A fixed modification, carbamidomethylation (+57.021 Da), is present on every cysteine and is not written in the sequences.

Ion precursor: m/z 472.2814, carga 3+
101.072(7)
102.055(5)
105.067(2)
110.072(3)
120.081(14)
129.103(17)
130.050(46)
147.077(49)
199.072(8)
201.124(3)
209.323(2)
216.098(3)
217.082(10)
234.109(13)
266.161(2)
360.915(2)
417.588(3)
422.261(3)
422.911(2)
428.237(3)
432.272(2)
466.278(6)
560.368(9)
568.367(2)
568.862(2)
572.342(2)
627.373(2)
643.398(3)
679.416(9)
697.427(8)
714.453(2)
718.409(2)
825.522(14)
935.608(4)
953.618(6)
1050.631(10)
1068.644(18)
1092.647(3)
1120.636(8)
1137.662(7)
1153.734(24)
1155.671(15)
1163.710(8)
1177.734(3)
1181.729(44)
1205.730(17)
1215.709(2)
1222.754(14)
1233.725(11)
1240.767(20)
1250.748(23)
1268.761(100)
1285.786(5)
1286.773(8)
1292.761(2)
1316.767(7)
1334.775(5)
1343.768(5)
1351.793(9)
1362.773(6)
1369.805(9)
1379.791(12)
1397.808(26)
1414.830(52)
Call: FKRKHKKDISQ (prob. 99%)
PTMs: none | Elemental formula: C63H107N21O16 | Calculated mass: 1413.8205 Da | Share of listed intensity explained: 70% | Bond coverage: 8 of 10 | Neutral mass: 1413.822 Da | Order taken from the database: F1-R3
What each peak is: 101.072 Q immonium; 110.072 H immonium; 120.081 F immonium; 130.050 y1-NH3; 147.077 y1; 201.124 int. IS; 216.098 y2-H2O; 217.082 y2-NH3; 234.109 y2; 266.161 int. KH; 422.261 int. RKH; 428.237 y7++; 432.272 b3; 466.278 prec-H2O+++; 560.368 b4; 679.416 b5-H2O; 697.427 b5; 718.409 y6; 825.522 b6; 935.608 b7-H2O; 953.618 b7; 1050.631 b8-H2O; 1068.644 b8; 1153.734 a9; 1163.710 b9-H2O; 1181.729 b9; 1240.767 a10; 1250.748 b10-H2O; 1268.761 b10; 1414.830 prec

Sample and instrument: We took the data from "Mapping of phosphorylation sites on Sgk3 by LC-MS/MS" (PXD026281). Sample origin: Homo sapiens. Sample details: strain: HEK 293T cells (expression host); material: purified recombinant Sgk3 protein; extract: GluC digest. Proteins were digested with Glu-C. Mass spectrometer: Q Exactive. Peaks come from MaxQuant's processed lists, in which most multiply charged fragments are given as 1+.